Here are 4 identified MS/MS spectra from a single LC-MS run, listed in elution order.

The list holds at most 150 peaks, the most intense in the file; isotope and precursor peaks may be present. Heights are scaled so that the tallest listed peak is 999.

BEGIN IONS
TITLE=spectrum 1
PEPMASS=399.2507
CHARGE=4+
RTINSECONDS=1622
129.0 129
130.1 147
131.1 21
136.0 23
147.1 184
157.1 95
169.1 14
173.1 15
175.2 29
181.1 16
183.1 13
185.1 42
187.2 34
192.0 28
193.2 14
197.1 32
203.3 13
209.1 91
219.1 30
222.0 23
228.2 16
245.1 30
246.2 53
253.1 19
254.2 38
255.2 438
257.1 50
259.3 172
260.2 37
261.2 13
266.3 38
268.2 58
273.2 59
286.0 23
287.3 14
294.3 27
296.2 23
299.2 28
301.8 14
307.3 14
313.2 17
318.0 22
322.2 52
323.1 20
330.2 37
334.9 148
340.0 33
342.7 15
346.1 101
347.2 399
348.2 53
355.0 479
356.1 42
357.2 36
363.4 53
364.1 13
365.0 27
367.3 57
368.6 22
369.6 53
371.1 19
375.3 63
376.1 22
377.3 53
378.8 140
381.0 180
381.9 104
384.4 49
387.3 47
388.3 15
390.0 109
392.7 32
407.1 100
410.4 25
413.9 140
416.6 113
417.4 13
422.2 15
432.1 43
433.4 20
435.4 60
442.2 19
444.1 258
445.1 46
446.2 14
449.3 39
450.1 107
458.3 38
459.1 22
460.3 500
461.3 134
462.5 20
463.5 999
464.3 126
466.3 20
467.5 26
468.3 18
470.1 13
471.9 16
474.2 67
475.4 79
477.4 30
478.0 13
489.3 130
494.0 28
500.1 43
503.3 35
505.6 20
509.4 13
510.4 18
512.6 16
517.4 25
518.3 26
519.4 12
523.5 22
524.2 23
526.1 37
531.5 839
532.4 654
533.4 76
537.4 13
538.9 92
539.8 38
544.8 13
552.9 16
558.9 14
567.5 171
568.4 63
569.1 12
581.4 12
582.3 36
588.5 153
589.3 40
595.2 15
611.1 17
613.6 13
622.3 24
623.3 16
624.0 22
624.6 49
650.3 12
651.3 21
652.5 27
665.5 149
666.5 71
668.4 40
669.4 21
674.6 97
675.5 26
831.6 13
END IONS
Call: RFGRPVIVHAITVK isolated at M+1
Conf.: 0.99
Fragment assignments:
- 129.0: a1 or y1-H2O
- 130.1: y1-NH3
- 147.1: y1
- 246.2: y2
- 259.3: b4^2
- 334.9: y6^2
- 347.2: y3
- 355.0: b9^3
- 378.8: b10^3
- 413.9: b7^2
- 416.6: b11^3
- 450.1: b12^3
- 460.3: y4
- 461.3: y4 iso1
- 463.5: b8^2
- 489.3: a4
- 531.5: y5
- 538.9: y10^2
- 567.5: b10^2
- 665.5: b12-H2O^2
- 668.4: y6
- 669.4: y6 iso1
- 674.6: b12^2

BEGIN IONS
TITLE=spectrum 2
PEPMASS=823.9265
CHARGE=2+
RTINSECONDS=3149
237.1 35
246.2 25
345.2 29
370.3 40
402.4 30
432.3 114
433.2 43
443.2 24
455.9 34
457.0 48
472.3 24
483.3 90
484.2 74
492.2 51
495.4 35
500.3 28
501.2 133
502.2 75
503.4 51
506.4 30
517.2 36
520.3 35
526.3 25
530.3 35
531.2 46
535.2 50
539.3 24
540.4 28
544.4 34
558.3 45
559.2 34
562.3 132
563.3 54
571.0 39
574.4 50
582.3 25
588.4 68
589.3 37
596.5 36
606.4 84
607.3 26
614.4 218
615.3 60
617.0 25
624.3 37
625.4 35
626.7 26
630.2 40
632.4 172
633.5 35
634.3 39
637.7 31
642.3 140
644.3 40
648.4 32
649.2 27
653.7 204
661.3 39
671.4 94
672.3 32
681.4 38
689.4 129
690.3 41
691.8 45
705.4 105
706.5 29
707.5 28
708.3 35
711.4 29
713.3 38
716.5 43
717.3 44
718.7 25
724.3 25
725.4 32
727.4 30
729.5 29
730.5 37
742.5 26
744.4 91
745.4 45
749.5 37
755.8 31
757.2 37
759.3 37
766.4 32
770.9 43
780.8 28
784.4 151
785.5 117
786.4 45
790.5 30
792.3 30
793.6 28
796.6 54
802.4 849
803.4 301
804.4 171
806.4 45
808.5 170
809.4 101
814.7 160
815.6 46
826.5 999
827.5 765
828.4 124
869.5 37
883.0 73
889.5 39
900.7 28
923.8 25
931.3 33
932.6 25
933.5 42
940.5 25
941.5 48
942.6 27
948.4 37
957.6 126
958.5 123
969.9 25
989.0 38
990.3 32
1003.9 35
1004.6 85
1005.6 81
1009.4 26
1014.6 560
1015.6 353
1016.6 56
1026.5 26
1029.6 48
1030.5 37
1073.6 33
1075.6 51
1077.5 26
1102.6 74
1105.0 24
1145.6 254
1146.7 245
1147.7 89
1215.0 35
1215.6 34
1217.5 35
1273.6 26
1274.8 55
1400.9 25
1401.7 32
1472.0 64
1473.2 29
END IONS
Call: LTASGAMGMPSPISVAR isolated at M+1
Conf.: 0.99
Fragment assignments:
- 246.2: y2
- 432.3: y4
- 433.2: y4 iso1
- 483.3: b6-H2O
- 501.2: b6
- 614.4: b7-H2O
- 615.3: b7-H2O iso1
- 632.4: b7
- 633.5: b7 iso1
- 642.3: y6
- 671.4: b8-H2O
- 672.3: b8-H2O iso1
- 689.4: b8
- 690.3: b8 iso1
- 729.5: y7
- 802.4: b9-H2O
- 803.4: b9-H2O iso1
- 808.5: y8-H2O
- 814.7: parent-H2O^2
- 826.5: y8
- 940.5: y9-NH3
- 957.6: y9
- 1014.6: y10
- 1015.6: y10 iso1
- 1145.6: y11

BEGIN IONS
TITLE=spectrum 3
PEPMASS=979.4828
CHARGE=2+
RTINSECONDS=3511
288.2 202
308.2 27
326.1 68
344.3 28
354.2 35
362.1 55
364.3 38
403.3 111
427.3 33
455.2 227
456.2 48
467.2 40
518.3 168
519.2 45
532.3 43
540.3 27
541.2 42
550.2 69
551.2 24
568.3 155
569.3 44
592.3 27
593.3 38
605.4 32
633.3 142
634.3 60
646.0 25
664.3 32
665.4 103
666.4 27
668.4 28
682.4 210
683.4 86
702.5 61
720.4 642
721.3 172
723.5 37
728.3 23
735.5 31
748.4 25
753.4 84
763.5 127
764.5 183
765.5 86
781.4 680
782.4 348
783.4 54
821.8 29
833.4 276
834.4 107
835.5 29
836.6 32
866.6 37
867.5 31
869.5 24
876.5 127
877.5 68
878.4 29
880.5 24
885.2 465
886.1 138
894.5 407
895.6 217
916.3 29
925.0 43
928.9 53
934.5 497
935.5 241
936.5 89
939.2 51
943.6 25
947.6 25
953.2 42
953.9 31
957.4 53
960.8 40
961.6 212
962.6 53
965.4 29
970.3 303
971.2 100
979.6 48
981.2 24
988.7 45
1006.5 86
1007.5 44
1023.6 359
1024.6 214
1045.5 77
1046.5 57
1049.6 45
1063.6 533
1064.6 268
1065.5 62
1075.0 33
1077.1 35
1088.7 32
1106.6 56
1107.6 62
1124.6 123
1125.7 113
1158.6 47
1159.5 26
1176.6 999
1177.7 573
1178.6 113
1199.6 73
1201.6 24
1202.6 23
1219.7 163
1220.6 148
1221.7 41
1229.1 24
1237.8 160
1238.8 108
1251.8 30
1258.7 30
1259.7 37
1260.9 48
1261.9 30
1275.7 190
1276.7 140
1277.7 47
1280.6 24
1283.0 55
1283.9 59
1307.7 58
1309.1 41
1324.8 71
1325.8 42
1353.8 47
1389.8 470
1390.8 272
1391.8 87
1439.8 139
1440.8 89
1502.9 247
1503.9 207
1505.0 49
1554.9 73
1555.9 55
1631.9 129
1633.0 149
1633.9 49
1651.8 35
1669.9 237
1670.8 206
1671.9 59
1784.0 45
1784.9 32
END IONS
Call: TSHELNVLETLSDDDLR isolated at M+1
Conf.: 0.99
Fragment assignments:
- 288.2: y2
- 308.2: b3-H2O
- 326.1: b3
- 403.3: y3
- 427.3: a4
- 455.2: b4
- 456.2: b4 iso1
- 518.3: y4
- 519.2: y4 iso1
- 532.3: y9^2
- 540.3: a5
- 550.2: b5-H2O
- 551.2: b5-H2O iso1
- 568.3: b5
- 569.3: b5 iso1
- 633.3: y5
- 634.3: y5 iso1
- 664.3: b6-H2O
- 665.4: b6-NH3
- 666.4: b6-NH3 iso1
- 682.4: b6
- 683.4: b6 iso1
- 720.4: y6
- 721.3: y6 iso1
- 753.4: a7
- 763.5: b7-H2O
- 764.5: b7-NH3
- 765.5: b7-NH3 iso1
- 781.4: b7
- 782.4: b7 iso1
- 833.4: y7
- 834.4: y7 iso1
- 876.5: b8-H2O
- 885.2: y15^2
- 894.5: b8
- 895.6: b8 iso1
- 934.5: y8
- 935.5: y8 iso1
- 970.3: parent-H2O^2
- 1006.5: b9-NH3
- 1007.5: b9-NH3 iso1
- 1023.6: b9
- 1024.6: b9 iso1
- 1045.5: y9-H2O
- 1063.6: y9
- 1064.6: y9 iso1
- 1106.6: b10-H2O
- 1107.6: b10-NH3
- 1124.6: b10
- 1158.6: y10-H2O
- 1176.6: y10
- 1177.7: y10 iso1
- 1219.7: b11-H2O
- 1237.8: b11
- 1238.8: b11 iso1
- 1258.7: y11-NH3
- 1275.7: y11
- 1276.7: y11 iso1
- 1307.7: b12-NH3
- 1324.8: b12
- 1325.8: b12 iso1
- 1389.8: y12
- 1390.8: y12 iso1
- 1439.8: b13
- 1440.8: b13 iso1
- 1502.9: y13
- 1503.9: y13 iso1
- 1554.9: b14
- 1555.9: b14 iso1
- 1631.9: y14
- 1633.0: y14 iso1
- 1651.8: b15-H2O
- 1669.9: b15
- 1670.8: b15 iso1

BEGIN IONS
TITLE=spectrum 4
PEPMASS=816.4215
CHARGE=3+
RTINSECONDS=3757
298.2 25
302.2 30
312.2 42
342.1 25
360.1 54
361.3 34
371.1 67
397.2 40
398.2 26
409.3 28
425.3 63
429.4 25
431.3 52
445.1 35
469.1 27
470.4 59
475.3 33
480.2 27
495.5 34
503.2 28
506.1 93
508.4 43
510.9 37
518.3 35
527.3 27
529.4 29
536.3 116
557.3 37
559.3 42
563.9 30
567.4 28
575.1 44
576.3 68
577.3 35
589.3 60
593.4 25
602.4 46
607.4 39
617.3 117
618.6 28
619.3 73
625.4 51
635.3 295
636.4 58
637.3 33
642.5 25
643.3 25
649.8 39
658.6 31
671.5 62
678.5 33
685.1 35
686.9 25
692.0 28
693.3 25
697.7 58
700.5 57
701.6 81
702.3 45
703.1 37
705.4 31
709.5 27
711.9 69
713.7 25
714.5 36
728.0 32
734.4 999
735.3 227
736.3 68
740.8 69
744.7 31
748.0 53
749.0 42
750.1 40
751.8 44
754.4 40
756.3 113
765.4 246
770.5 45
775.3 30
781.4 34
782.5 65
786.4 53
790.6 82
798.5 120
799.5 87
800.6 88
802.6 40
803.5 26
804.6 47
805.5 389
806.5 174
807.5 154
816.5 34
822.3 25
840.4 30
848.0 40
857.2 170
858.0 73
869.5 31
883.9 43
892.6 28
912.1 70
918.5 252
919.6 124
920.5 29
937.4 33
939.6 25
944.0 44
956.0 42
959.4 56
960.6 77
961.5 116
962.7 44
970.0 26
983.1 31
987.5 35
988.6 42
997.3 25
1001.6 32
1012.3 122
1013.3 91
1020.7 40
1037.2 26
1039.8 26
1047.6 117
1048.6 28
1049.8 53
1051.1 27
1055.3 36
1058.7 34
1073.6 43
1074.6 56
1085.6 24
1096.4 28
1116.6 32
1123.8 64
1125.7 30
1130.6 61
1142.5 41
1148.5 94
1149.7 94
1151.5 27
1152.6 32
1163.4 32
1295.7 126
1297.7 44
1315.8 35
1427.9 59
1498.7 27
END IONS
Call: TITDKGVSHVLFTEIAPMMAER isolated at M+1
Conf.: 0.99
Fragment assignments:
- 431.3: b4
- 734.4: y6
- 735.3: y6 iso1
- 756.3: b14-H2O^2
- 765.4: b14^2
- 802.6: b8
- 803.5: b8 iso1
- 805.5: y7
- 806.5: y7 iso1
- 857.2: b16^2
- 918.5: y8
- 919.6: y8 iso1
- 939.6: b9
- 1047.6: y9
- 1048.6: y9 iso1
- 1148.5: y10
- 1295.7: y11

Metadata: The sample analysed here came from Cutibacterium granulosum DSM 20700. The protein sample was treated with trypsin for digestion. Mass spectrometer: Orbitrap Fusion Lumos. Fragmentation method: CID. Expect fragment mass errors of up to 0.5 m/z.